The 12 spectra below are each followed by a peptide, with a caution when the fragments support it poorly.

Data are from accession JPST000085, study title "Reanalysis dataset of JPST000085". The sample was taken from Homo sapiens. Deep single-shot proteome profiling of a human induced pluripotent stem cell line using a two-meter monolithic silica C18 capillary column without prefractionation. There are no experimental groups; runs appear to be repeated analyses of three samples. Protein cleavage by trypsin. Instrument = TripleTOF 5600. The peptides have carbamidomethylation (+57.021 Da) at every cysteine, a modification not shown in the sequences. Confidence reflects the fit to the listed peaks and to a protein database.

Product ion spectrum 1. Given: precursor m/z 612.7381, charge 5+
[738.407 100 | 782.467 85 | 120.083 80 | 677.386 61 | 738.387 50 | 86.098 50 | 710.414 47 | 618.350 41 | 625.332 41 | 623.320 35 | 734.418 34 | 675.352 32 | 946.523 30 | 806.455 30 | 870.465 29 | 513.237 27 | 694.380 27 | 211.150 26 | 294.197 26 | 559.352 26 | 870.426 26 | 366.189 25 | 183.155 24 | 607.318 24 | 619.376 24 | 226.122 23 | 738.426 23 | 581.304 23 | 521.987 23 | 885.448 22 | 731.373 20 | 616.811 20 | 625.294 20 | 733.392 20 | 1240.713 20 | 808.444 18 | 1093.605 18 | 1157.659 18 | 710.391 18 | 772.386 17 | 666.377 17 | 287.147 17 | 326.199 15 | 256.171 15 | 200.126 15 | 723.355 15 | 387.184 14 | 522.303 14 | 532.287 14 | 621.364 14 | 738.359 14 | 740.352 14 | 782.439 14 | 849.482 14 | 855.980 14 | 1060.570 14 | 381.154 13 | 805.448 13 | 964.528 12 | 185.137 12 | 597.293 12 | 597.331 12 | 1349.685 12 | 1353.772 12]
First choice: FRGYTLPQGTEVFPLLGSILHDPNIFK, toss-up
Explained peaks:
[738.407 100 = n/a | 782.467 85 = n/a | 120.083 80 = imm(F) | 677.386 61 = y12++ | 738.387 50 = b6+ | 86.098 50 = imm(L/I) | 710.414 47 = n/a | 618.350 41 = y5+ | 625.332 41 = n/a | 623.320 35 = n/a | 734.418 34 = n/a | 675.352 32 = b12++ | 946.523 30 = n/a | 806.455 30 = n/a | 870.465 29 = n/a | 513.237 27 = n/a | 694.380 27 = n/a | 211.150 26 = n/a | 294.197 26 = n/a | 559.352 26 = n/a | 870.426 26 = n/a | 366.189 25 = n/a | 183.155 24 = n/a | 607.318 24 = n/a | 619.376 24 = n/a | 226.122 23 = n/a | 738.426 23 = n/a | 581.304 23 = n/a | 521.987 23 = n/a | 885.448 22 = n/a | 731.373 20 = n/a | 616.811 20 = b11-H2O++ | 625.294 20 = n/a | 733.392 20 = y6+ | 1240.713 20 = n/a | 808.444 18 = n/a | 1093.605 18 = n/a | 1157.659 18 = n/a | 710.391 18 = n/a | 772.386 17 = n/a | 666.377 17 = n/a | 287.147 17 = b2-NH3+ | 326.199 15 = n/a | 256.171 15 = n/a | 200.126 15 = n/a | 723.355 15 = n/a | 387.184 14 = n/a | 522.303 14 = n/a | 532.287 14 = n/a | 621.364 14 = n/a | 738.359 14 = n/a | 740.352 14 = n/a | 782.439 14 = y14++ | 849.482 14 = n/a | 855.980 14 = y15++ | 1060.570 14 = n/a | 381.154 13 = n/a | 805.448 13 = n/a | 964.528 12 = n/a | 185.137 12 = n/a | 597.293 12 = n/a | 597.331 12 = n/a | 1349.685 12 = b12+ | 1353.772 12 = y12+]

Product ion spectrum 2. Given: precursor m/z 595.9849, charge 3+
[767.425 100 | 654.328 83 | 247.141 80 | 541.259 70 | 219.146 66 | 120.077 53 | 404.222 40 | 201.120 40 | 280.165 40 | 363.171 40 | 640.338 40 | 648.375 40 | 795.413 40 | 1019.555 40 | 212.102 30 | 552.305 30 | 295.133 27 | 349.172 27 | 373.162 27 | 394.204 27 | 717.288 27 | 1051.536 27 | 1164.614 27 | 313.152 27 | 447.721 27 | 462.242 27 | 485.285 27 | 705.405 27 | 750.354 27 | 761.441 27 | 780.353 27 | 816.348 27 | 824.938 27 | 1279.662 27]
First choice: VFFLPLSNTILSCFK, very likely
Elemental formula: C86H132N18O21S
Calculated monoisotopic mass: 1784.9535 Da
Error: -11.5 ppm
Cleavages seen: 4 of 14
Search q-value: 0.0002
Protein: TBC1 domain family member 31 (TBC1D31, Q96DN5)
Location: 174-188
Species: Homo sapiens
Explained peaks:
[767.425 100 = y6+ | 654.328 83 = y5+ | 247.141 80 = b2+ | 541.259 70 = n/a | 219.146 66 = a2+ | 120.077 53 = n/a | 404.222 40 = n/a | 201.120 40 = n/a | 280.165 40 = n/a | 363.171 40 = n/a | 640.338 40 = y11++ | 648.375 40 = n/a | 795.413 40 = n/a | 1019.555 40 = b9+ | 212.102 30 = n/a | 552.305 30 = n/a | 295.133 27 = n/a | 349.172 27 = n/a | 373.162 27 = n/a | 394.204 27 = n/a | 717.288 27 = n/a | 1051.536 27 = y9-H2O+ | 1164.614 27 = y10-H2O+ | 313.152 27 = n/a | 447.721 27 = n/a | 462.242 27 = n/a | 485.285 27 = n/a | 705.405 27 = n/a | 750.354 27 = n/a | 761.441 27 = n/a | 780.353 27 = n/a | 816.348 27 = n/a | 824.938 27 = n/a | 1279.662 27 = y11+]

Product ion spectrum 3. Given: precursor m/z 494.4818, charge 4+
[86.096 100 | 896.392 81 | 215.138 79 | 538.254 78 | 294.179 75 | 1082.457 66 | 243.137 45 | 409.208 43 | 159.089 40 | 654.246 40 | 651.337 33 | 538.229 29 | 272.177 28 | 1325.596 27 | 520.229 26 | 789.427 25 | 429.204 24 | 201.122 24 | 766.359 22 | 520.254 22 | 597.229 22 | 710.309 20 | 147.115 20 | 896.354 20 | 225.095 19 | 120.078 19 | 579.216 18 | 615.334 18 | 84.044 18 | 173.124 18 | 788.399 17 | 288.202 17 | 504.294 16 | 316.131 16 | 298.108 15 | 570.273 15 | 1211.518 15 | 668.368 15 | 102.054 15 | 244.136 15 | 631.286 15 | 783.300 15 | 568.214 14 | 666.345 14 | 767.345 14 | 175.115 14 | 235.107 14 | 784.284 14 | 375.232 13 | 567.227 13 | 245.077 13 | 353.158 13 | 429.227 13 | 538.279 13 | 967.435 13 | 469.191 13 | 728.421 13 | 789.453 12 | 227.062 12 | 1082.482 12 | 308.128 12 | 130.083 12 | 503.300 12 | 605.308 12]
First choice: IEWLESHQDADIEDFK, very likely
Elemental formula: C88H127N21O31
Calculated monoisotopic mass: 1973.9007 Da
Error: -1.3 ppm
Cleavages seen: 7 of 15
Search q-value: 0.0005
Protein: Endoplasmic reticulum chaperone BiP (HSPA5, P11021)
Location: 602-617
Species: Homo sapiens
Explained peaks:
[86.096 100 = imm(L/I) | 896.392 81 = n/a | 215.138 79 = a2+ | 538.254 78 = y4+ | 294.179 75 = y2+ | 1082.457 66 = n/a | 243.137 45 = b2+ | 409.208 43 = y3+ | 159.089 40 = imm(W) | 654.246 40 = n/a | 651.337 33 = y5+ | 538.229 29 = n/a | 272.177 28 = n/a | 1325.596 27 = n/a | 520.229 26 = n/a | 789.427 25 = n/a | 429.204 24 = n/a | 201.122 24 = n/a | 766.359 22 = y6+ | 520.254 22 = n/a | 597.229 22 = n/a | 710.309 20 = n/a | 147.115 20 = y1+ | 896.354 20 = n/a | 225.095 19 = n/a | 120.078 19 = n/a | 579.216 18 = n/a | 615.334 18 = n/a | 84.044 18 = imm(E-H2O) | 173.124 18 = n/a | 788.399 17 = n/a | 288.202 17 = n/a | 504.294 16 = n/a | 316.131 16 = n/a | 298.108 15 = n/a | 570.273 15 = n/a | 1211.518 15 = n/a | 668.368 15 = n/a | 102.054 15 = imm(E) | 244.136 15 = n/a | 631.286 15 = n/a | 783.300 15 = n/a | 568.214 14 = n/a | 666.345 14 = n/a | 767.345 14 = n/a | 175.115 14 = n/a | 235.107 14 = n/a | 784.284 14 = n/a | 375.232 13 = n/a | 567.227 13 = n/a | 245.077 13 = n/a | 353.158 13 = int. SHQ | 429.227 13 = n/a | 538.279 13 = n/a | 967.435 13 = n/a | 469.191 13 = n/a | 728.421 13 = n/a | 789.453 12 = n/a | 227.062 12 = n/a | 1082.482 12 = n/a | 308.128 12 = n/a | 130.083 12 = n/a | 503.300 12 = n/a | 605.308 12 = n/a]

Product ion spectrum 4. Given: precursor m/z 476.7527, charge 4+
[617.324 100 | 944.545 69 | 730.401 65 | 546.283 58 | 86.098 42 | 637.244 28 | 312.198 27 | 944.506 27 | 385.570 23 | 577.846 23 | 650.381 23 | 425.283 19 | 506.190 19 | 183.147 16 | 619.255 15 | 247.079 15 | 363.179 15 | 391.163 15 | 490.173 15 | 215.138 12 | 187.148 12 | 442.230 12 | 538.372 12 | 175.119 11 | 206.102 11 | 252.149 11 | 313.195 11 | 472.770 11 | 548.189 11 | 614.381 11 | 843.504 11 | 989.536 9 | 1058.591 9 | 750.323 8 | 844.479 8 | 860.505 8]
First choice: MDADGFLPITLIASFHR, very likely
Elemental formula: C87H134N22O24S
Calculated monoisotopic mass: 1902.9662 Da
Error: +8.1 ppm
Cleavages seen: 10 of 16
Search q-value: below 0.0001
Protein: La-related protein 1 (LARP1, Q6PKG0)
Location: 430-446
Species: Homo sapiens
Explained peaks:
[617.324 100 = y5+ | 944.545 69 = y8+ | 730.401 65 = y6+ | 546.283 58 = y4+ | 86.098 42 = imm(L/I) | 637.244 28 = b6+ | 312.198 27 = int. PIT | 944.506 27 = n/a | 385.570 23 = y10+++ | 577.846 23 = y10++ | 650.381 23 = n/a | 425.283 19 = int. LPIT | 506.190 19 = n/a | 183.147 16 = n/a | 619.255 15 = n/a | 247.079 15 = b2+ | 363.179 15 = n/a | 391.163 15 = n/a | 490.173 15 = b5+ | 215.138 12 = n/a | 187.148 12 = n/a | 442.230 12 = y3-NH3+ | 538.372 12 = n/a | 175.119 11 = y1+ | 206.102 11 = n/a | 252.149 11 = n/a | 313.195 11 = n/a | 472.770 11 = y8++ | 548.189 11 = n/a | 614.381 11 = n/a | 843.504 11 = y7+ | 989.536 9 = n/a | 1058.591 9 = n/a | 750.323 8 = b7+ | 844.479 8 = n/a | 860.505 8 = n/a]

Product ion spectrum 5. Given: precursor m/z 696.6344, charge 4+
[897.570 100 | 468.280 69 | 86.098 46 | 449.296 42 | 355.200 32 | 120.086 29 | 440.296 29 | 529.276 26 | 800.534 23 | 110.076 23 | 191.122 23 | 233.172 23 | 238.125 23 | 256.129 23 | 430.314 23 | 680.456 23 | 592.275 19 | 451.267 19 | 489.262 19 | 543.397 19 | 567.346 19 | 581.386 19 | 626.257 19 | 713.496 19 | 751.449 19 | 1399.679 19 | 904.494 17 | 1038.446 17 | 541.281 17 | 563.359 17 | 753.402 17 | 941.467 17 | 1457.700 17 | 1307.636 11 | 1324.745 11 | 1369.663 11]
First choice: AFSEADMERPLQELGLVPSAVLIVAK, toss-up
Explained peaks:
[897.570 100 = y9+ | 468.280 69 = n/a | 86.098 46 = imm(L/I) | 449.296 42 = y9++ | 355.200 32 = int. VPSA | 120.086 29 = n/a | 440.296 29 = y9-H2O++ | 529.276 26 = n/a | 800.534 23 = y8+ | 110.076 23 = n/a | 191.122 23 = a2+ | 233.172 23 = n/a | 238.125 23 = n/a | 256.129 23 = int. PSA | 430.314 23 = y4+ | 680.456 23 = n/a | 592.275 19 = n/a | 451.267 19 = n/a | 489.262 19 = n/a | 543.397 19 = y5+ | 567.346 19 = n/a | 581.386 19 = n/a | 626.257 19 = n/a | 713.496 19 = y7+ | 751.449 19 = n/a | 1399.679 19 = n/a | 904.494 17 = n/a | 1038.446 17 = n/a | 541.281 17 = n/a | 563.359 17 = n/a | 753.402 17 = n/a | 941.467 17 = n/a | 1457.700 17 = n/a | 1307.636 11 = n/a | 1324.745 11 = n/a | 1369.663 11 = n/a]

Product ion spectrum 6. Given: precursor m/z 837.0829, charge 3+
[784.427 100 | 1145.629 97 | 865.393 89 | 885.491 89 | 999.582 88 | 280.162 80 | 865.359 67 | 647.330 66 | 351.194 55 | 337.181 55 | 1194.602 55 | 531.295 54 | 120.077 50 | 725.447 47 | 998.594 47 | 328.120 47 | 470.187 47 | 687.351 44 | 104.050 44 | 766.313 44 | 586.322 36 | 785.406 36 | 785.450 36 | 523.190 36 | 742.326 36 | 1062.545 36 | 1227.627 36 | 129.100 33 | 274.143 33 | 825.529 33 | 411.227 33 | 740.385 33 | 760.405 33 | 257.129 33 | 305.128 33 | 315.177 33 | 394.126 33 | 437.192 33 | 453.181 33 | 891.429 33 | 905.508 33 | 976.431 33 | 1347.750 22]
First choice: MLYDDAGVPISAMFITPGVTPWK, very likely
Elemental formula: C117H177N25O32S2
Calculated monoisotopic mass: 2508.2433 Da
Error: -6.5 ppm
Cleavages seen: 6 of 22
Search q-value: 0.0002
Protein: Acid sphingomyelinase-like phosphodiesterase 3b (SMPDL3B, Q92485)
Location: 285-307
Species: Homo sapiens
Explained peaks:
[784.427 100 = y7+ | 1145.629 97 = y10+ | 865.393 89 = n/a | 885.491 89 = y8+ | 999.582 88 = n/a | 280.162 80 = n/a | 865.359 67 = b8+ | 647.330 66 = n/a | 351.194 55 = n/a | 337.181 55 = n/a | 1194.602 55 = n/a | 531.295 54 = y4+ | 120.077 50 = n/a | 725.447 47 = n/a | 998.594 47 = n/a | 328.120 47 = n/a | 470.187 47 = n/a | 687.351 44 = n/a | 104.050 44 = n/a | 766.313 44 = b7+ | 586.322 36 = n/a | 785.406 36 = n/a | 785.450 36 = n/a | 523.190 36 = n/a | 742.326 36 = n/a | 1062.545 36 = n/a | 1227.627 36 = n/a | 129.100 33 = n/a | 274.143 33 = n/a | 825.529 33 = n/a | 411.227 33 = n/a | 740.385 33 = n/a | 760.405 33 = n/a | 257.129 33 = n/a | 305.128 33 = n/a | 315.177 33 = n/a | 394.126 33 = int. YDD | 437.192 33 = n/a | 453.181 33 = n/a | 891.429 33 = n/a | 905.508 33 = n/a | 976.431 33 = n/a | 1347.750 22 = n/a]

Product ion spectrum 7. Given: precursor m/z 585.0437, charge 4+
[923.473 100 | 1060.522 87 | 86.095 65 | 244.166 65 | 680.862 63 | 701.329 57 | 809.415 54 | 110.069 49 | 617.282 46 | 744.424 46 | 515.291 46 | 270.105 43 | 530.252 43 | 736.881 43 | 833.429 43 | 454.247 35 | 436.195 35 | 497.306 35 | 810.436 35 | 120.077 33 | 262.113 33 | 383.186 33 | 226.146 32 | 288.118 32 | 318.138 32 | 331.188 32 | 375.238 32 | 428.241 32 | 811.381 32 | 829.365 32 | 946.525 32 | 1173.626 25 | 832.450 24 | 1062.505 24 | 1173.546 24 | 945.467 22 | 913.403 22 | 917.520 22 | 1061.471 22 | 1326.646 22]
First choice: ESALFSTELSVLHNFFSPSPK, very likely
Elemental formula: C108H161N25O33
Calculated monoisotopic mass: 2336.1689 Da
Error: -9.9 ppm
Cleavages seen: 7 of 20
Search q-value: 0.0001
Protein: Negative elongation factor B (NELFB, Q8WX92)
Location: 173-193
Species: Homo sapiens
Explained peaks:
[923.473 100 = y8+ | 1060.522 87 = y9+ | 86.095 65 = imm(L/I) | 244.166 65 = y2+ | 680.862 63 = n/a | 701.329 57 = n/a | 809.415 54 = y7+ | 110.069 49 = imm(H) | 617.282 46 = b6-H2O+ | 744.424 46 = n/a | 515.291 46 = y5+ | 270.105 43 = b3-H2O+ | 530.252 43 = b5-H2O+ | 736.881 43 = n/a | 833.429 43 = n/a | 454.247 35 = n/a | 436.195 35 = n/a | 497.306 35 = n/a | 810.436 35 = n/a | 120.077 33 = n/a | 262.113 33 = n/a | 383.186 33 = b4-H2O+ | 226.146 32 = n/a | 288.118 32 = b3+ | 318.138 32 = n/a | 331.188 32 = n/a | 375.238 32 = n/a | 428.241 32 = n/a | 811.381 32 = n/a | 829.365 32 = n/a | 946.525 32 = n/a | 1173.626 25 = y10+ | 832.450 24 = n/a | 1062.505 24 = n/a | 1173.546 24 = n/a | 945.467 22 = n/a | 913.403 22 = n/a | 917.520 22 = n/a | 1061.471 22 = n/a | 1326.646 22 = n/a]

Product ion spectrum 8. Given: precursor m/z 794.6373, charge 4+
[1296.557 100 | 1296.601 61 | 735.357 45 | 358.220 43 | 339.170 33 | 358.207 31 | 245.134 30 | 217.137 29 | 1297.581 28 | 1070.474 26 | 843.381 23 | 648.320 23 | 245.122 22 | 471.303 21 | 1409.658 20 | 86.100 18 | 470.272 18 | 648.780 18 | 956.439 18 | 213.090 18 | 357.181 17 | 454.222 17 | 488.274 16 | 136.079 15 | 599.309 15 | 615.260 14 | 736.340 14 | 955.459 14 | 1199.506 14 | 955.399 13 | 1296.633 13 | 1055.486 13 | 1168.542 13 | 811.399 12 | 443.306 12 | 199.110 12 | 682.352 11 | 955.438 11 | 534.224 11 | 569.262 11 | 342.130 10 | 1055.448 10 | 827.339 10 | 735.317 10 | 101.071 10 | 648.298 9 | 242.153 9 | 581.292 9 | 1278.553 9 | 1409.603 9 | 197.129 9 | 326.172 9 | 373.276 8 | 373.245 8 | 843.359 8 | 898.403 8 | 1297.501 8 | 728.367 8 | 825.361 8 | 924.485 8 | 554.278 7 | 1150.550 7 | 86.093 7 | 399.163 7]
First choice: EVQLEEDPDLQLPFLLPEDGYSCDVVR, near certain
Elemental formula: C140H215N33O49S
Calculated monoisotopic mass: 3174.5067 Da
Error: +4.2 ppm
Cleavages seen: 15 of 26
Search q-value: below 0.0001
Protein: Afadin (AFDN, P55196)
Location: 920-946
Species: Homo sapiens
Explained peaks:
[1296.557 100 = y11+ | 1296.601 61 = b11+ | 735.357 45 = y6+ | 358.220 43 = n/a | 339.170 33 = b3-H2O+ | 358.207 31 = n/a | 245.134 30 = n/a | 217.137 29 = n/a | 1297.581 28 = n/a | 1070.474 26 = y9+ | 843.381 23 = b7+ | 648.320 23 = y5+ | 245.122 22 = n/a | 471.303 21 = n/a | 1409.658 20 = b12+ | 86.100 18 = n/a | 470.272 18 = y4-H2O+ | 648.780 18 = y11++ | 956.439 18 = n/a | 213.090 18 = n/a | 357.181 17 = b3+ | 454.222 17 = n/a | 488.274 16 = y4+ | 136.079 15 = imm(Y) | 599.309 15 = b5+ | 615.260 14 = n/a | 736.340 14 = n/a | 955.459 14 = n/a | 1199.506 14 = y10+ | 955.399 13 = n/a | 1296.633 13 = n/a | 1055.486 13 = n/a | 1168.542 13 = b10+ | 811.399 12 = n/a | 443.306 12 = n/a | 199.110 12 = n/a | 682.352 11 = n/a | 955.438 11 = y8+ | 534.224 11 = n/a | 569.262 11 = n/a | 342.130 10 = int. EDP | 1055.448 10 = b9+ | 827.339 10 = n/a | 735.317 10 = n/a | 101.071 10 = imm(Q) | 648.298 9 = n/a | 242.153 9 = int. QL | 581.292 9 = b5-H2O+ | 1278.553 9 = y11-H2O+ | 1409.603 9 = n/a | 197.129 9 = n/a | 326.172 9 = int. PDL | 373.276 8 = n/a | 373.245 8 = n/a | 843.359 8 = n/a | 898.403 8 = y7+ | 1297.501 8 = n/a | 728.367 8 = n/a | 825.361 8 = b7-H2O+ | 924.485 8 = n/a | 554.278 7 = n/a | 1150.550 7 = b10-H2O+ | 86.093 7 = n/a | 399.163 7 = n/a]

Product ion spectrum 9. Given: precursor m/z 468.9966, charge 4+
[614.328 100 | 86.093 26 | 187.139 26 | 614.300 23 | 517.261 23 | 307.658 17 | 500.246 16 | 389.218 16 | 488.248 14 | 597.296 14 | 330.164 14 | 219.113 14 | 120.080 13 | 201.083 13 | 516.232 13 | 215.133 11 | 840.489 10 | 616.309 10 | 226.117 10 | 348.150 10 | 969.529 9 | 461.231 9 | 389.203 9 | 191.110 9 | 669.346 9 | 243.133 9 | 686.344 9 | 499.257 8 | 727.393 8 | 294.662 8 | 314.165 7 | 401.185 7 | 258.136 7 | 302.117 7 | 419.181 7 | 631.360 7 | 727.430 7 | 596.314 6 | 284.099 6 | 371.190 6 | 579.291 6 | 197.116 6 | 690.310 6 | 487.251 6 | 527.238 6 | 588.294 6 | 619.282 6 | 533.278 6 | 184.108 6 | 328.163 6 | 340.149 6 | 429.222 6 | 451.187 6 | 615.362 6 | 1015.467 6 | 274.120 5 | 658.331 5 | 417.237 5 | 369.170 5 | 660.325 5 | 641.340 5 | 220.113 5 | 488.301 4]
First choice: TIDWVAFAEIIPQNQK, very likely
Elemental formula: C87H133N21O25
Calculated monoisotopic mass: 1871.9781 Da
Error: -11.1 ppm
Cleavages seen: 9 of 15
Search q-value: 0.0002
Protein: ATP synthase peripheral stalk subunit d, mitochondrial (ATP5PD, O75947)
Location: 10-25
Species: Homo sapiens
Explained peaks:
[614.328 100 = y5+ | 86.093 26 = n/a | 187.139 26 = n/a | 614.300 23 = n/a | 517.261 23 = y4+ | 307.658 17 = n/a | 500.246 16 = y4-NH3+ | 389.218 16 = y3+ | 488.248 14 = a4+ | 597.296 14 = b5-H2O+ | 330.164 14 = b3+ | 219.113 14 = n/a | 120.080 13 = imm(F) | 201.083 13 = n/a | 516.232 13 = b4+ | 215.133 11 = n/a | 840.489 10 = y7+ | 616.309 10 = n/a | 226.117 10 = n/a | 348.150 10 = n/a | 969.529 9 = y8+ | 461.231 9 = n/a | 389.203 9 = n/a | 191.110 9 = n/a | 669.346 9 = n/a | 243.133 9 = n/a | 686.344 9 = b6+ | 499.257 8 = y4-H2O+ | 727.393 8 = y6+ | 294.662 8 = n/a | 314.165 7 = n/a | 401.185 7 = n/a | 258.136 7 = n/a | 302.117 7 = n/a | 419.181 7 = n/a | 631.360 7 = n/a | 727.430 7 = n/a | 596.314 6 = n/a | 284.099 6 = n/a | 371.190 6 = n/a | 579.291 6 = n/a | 197.116 6 = n/a | 690.310 6 = n/a | 487.251 6 = n/a | 527.238 6 = n/a | 588.294 6 = n/a | 619.282 6 = n/a | 533.278 6 = n/a | 184.108 6 = n/a | 328.163 6 = n/a | 340.149 6 = n/a | 429.222 6 = n/a | 451.187 6 = n/a | 615.362 6 = n/a | 1015.467 6 = b9-H2O+ | 274.120 5 = n/a | 658.331 5 = n/a | 417.237 5 = n/a | 369.170 5 = n/a | 660.325 5 = n/a | 641.340 5 = n/a | 220.113 5 = n/a | 488.301 4 = n/a]

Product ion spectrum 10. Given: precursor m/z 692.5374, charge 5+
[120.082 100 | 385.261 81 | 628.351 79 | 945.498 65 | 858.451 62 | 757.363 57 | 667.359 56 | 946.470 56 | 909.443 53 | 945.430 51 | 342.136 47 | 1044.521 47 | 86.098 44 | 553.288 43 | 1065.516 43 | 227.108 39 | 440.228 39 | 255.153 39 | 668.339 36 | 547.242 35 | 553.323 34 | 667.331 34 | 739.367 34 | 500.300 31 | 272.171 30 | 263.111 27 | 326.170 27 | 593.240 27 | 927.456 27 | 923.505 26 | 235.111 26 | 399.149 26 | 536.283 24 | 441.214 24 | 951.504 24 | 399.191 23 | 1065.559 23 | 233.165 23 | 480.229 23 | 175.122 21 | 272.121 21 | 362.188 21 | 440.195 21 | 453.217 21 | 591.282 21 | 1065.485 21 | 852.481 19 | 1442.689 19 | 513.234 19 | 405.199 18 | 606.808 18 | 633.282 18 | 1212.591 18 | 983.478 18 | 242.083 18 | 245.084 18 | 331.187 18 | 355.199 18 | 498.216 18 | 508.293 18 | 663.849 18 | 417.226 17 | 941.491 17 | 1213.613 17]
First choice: NPLDINPSVDFLFDCGLVGPEDVSTEQDLPR, very likely
Elemental formula: C151H232N38O53S
Calculated monoisotopic mass: 3457.6348 Da
Error: +4.6 ppm
Cleavages seen: 10 of 30
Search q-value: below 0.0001
Protein: Zinc finger MYM-type protein 3 (ZMYM3, Q14202)
Location: 1003-1033
Species: Homo sapiens
Explained peaks:
[120.082 100 = imm(F) | 385.261 81 = y3+ | 628.351 79 = y5+ | 945.498 65 = n/a | 858.451 62 = n/a | 757.363 57 = n/a | 667.359 56 = n/a | 946.470 56 = n/a | 909.443 53 = n/a | 945.430 51 = n/a | 342.136 47 = n/a | 1044.521 47 = y9+ | 86.098 44 = imm(L/I) | 553.288 43 = b5+ | 1065.516 43 = b10+ | 227.108 39 = n/a | 440.228 39 = n/a | 255.153 39 = n/a | 668.339 36 = n/a | 547.242 35 = n/a | 553.323 34 = n/a | 667.331 34 = b6+ | 739.367 34 = y6-H2O+ | 500.300 31 = n/a | 272.171 30 = y2+ | 263.111 27 = n/a | 326.170 27 = int. PLD | 593.240 27 = n/a | 927.456 27 = y8-H2O+ | 923.505 26 = n/a | 235.111 26 = n/a | 399.149 26 = int. GPED | 536.283 24 = n/a | 441.214 24 = n/a | 951.504 24 = n/a | 399.191 23 = n/a | 1065.559 23 = n/a | 233.165 23 = n/a | 480.229 23 = n/a | 175.122 21 = y1+ | 272.121 21 = n/a | 362.188 21 = n/a | 440.195 21 = n/a | 453.217 21 = n/a | 591.282 21 = n/a | 1065.485 21 = n/a | 852.481 19 = n/a | 1442.689 19 = y13+ | 513.234 19 = n/a | 405.199 18 = n/a | 606.808 18 = n/a | 633.282 18 = n/a | 1212.591 18 = b11+ | 983.478 18 = n/a | 242.083 18 = n/a | 245.084 18 = n/a | 331.187 18 = n/a | 355.199 18 = n/a | 498.216 18 = n/a | 508.293 18 = n/a | 663.849 18 = n/a | 417.226 17 = n/a | 941.491 17 = n/a | 1213.613 17 = n/a]

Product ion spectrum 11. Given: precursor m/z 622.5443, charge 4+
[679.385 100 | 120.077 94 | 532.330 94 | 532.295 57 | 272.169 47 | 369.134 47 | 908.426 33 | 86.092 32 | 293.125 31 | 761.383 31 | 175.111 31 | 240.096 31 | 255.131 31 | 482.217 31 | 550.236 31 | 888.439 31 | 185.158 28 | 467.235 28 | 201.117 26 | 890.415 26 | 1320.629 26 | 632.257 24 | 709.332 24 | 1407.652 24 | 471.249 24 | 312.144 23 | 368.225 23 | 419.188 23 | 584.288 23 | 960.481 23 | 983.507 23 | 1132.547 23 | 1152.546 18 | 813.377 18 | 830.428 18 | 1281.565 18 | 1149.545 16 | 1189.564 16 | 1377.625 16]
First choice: EQELFFFHELSPGSCFFLPR, very likely
Elemental formula: C118H163N27O31S
Calculated monoisotopic mass: 2486.1729 Da
Error: -10.0 ppm
Cleavages seen: 5 of 19
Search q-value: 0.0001
Protein: Threonine--tRNA ligase, mitochondrial (TARS2, Q9BW92)
Location: 308-327
Species: Homo sapiens
Explained peaks:
[679.385 100 = y5+ | 120.077 94 = n/a | 532.330 94 = y4+ | 532.295 57 = n/a | 272.169 47 = y2+ | 369.134 47 = b3-H2O+ | 908.426 33 = n/a | 86.092 32 = n/a | 293.125 31 = n/a | 761.383 31 = n/a | 175.111 31 = n/a | 240.096 31 = b2-H2O+ | 255.131 31 = n/a | 482.217 31 = b4-H2O+ | 550.236 31 = n/a | 888.439 31 = n/a | 185.158 28 = n/a | 467.235 28 = n/a | 201.117 26 = n/a | 890.415 26 = n/a | 1320.629 26 = b10+ | 632.257 24 = n/a | 709.332 24 = n/a | 1407.652 24 = b11+ | 471.249 24 = n/a | 312.144 23 = n/a | 368.225 23 = y3-NH3+ | 419.188 23 = n/a | 584.288 23 = y10++ | 960.481 23 = n/a | 983.507 23 = n/a | 1132.547 23 = n/a | 1152.546 18 = n/a | 813.377 18 = n/a | 830.428 18 = n/a | 1281.565 18 = n/a | 1149.545 16 = y10-H2O+ | 1189.564 16 = n/a | 1377.625 16 = n/a]

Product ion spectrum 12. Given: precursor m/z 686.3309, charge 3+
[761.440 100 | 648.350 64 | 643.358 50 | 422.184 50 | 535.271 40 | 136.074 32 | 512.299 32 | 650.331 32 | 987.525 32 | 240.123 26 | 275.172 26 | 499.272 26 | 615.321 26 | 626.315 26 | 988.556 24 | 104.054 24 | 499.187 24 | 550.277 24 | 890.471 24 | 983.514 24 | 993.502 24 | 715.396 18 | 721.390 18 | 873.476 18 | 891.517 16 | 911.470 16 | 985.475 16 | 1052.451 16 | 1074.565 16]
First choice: MLM(+15.99)EDFSLSPEIILSCR, toss-up / M(+15.99)LMEDFSLSPEIILSCR, long shot
These differ only in where the modification sits.
Protein: Golgi apparatus protein 1 (GLG1, Q92896)
Location: 429-445
Species: Homo sapiens
Explained peaks under the best match:
[761.440 100 = y6+ | 648.350 64 = y5+ | 643.358 50 = n/a | 422.184 50 = y3+ | 535.271 40 = y4+ | 136.074 32 = n/a | 512.299 32 = n/a | 650.331 32 = n/a | 987.525 32 = y8+ | 240.123 26 = n/a | 275.172 26 = n/a | 499.272 26 = n/a | 615.321 26 = n/a | 626.315 26 = n/a | 988.556 24 = n/a | 104.054 24 = imm(M) | 499.187 24 = n/a | 550.277 24 = n/a | 890.471 24 = y7+ | 983.514 24 = n/a | 993.502 24 = n/a | 715.396 18 = n/a | 721.390 18 = n/a | 873.476 18 = n/a | 891.517 16 = n/a | 911.470 16 = n/a | 985.475 16 = n/a | 1052.451 16 = b9-H2O+ | 1074.565 16 = y9+]